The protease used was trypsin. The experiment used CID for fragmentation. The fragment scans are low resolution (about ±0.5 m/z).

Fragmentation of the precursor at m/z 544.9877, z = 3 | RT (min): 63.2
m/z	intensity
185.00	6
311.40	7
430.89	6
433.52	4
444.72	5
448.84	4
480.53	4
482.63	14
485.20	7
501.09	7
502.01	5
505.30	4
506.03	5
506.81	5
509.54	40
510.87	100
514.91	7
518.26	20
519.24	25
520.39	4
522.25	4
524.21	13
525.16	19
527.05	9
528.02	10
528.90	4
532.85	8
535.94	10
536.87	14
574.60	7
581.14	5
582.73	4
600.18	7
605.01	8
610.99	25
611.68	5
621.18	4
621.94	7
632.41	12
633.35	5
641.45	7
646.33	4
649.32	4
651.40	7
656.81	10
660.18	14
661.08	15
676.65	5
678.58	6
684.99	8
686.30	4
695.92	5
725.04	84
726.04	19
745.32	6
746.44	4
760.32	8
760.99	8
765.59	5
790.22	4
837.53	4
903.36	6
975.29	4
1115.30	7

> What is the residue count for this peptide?
The peptide is 14 residues long.

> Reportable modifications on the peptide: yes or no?
No, there is none to report.

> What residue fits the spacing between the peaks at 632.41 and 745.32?
The distance between the peaks is 112.91, which fits the residue mass of leucine or isoleucine (L/I), 113.08.

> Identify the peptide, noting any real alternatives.
  LAEVGRVYLFLQPK 99%

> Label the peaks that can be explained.
185.00: b2 | 444.72: b8²⁺ | 485.20: y4 | 610.99: y10²⁺ | 632.41: y5 | 633.35: y5+i | 660.18: y11²⁺ | 725.04: y12²⁺ | 745.32: y6

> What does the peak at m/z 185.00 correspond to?
Assignment for m/z 185.00: b2, i.e. the first 2 residues (LA), charge 1+.

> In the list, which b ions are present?
b2 and b8.

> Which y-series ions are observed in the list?
y4, y5, y6, y10, y11 and y12.

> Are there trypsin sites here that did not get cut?
After R6; 1 in total.